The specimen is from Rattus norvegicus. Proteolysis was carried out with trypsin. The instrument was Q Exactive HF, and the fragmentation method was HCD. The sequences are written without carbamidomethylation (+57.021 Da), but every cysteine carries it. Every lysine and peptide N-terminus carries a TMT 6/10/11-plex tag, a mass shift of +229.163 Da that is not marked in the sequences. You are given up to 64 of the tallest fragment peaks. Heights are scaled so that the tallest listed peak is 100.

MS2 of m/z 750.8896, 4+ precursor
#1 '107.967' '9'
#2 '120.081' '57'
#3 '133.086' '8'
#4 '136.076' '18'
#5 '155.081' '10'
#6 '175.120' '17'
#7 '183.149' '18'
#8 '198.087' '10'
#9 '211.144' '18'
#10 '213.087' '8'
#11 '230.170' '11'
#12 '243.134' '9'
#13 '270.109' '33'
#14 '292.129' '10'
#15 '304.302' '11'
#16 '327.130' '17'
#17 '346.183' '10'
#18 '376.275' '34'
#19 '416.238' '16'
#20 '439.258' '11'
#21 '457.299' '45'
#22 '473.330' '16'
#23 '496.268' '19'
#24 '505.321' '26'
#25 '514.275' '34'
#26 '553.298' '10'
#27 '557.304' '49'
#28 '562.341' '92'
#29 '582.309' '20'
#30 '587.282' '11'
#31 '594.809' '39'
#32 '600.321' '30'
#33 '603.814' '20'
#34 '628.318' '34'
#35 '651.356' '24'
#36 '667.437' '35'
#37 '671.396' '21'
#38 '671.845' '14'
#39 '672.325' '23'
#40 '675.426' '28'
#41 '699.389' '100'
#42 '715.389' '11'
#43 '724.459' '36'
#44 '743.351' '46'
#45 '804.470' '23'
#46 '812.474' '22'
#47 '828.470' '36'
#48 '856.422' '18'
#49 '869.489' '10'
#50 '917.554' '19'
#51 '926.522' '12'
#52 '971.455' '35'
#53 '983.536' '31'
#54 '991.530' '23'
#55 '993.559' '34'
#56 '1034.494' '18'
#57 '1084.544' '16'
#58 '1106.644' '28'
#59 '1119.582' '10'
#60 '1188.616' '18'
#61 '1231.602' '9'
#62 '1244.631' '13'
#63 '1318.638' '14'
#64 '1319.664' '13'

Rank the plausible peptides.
{"GEPSVIGGGPGFVADLSFLDLDNPAGNR": 0.99}

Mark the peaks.
175.120 = y1, 346.183 = y3, 514.275 = y5, 628.318 = y6, 743.351 = y7, 856.422 = y8, 971.455 = y9, 1084.544 = y10, 1231.602 = y11, 1318.638 = y12, 1244.631 = y25++, 416.238 = b2, 600.321 = b4, 699.389 = b5, 812.474 = b6, 869.489 = b7, 926.522 = b8, 983.536 = b9, 582.309 = b4-H2O, 1119.582 = b11-H2O, 671.396 = a5, 327.130 = internal DNP, 587.282 = internal PGFVAD, 120.081 = immonium F, 230.170 = intact tag
Probable second peptide in the scan: QVPLGPDGLPLLDGGPPLGSFADGPLDR, charge 4, m/z 750.66; its peaks: 457.299 = b2, 557.304 = y5, 667.437 = b4, 724.459 = b5, 993.559 = b8, 1034.494 = y10, 1106.644 = b9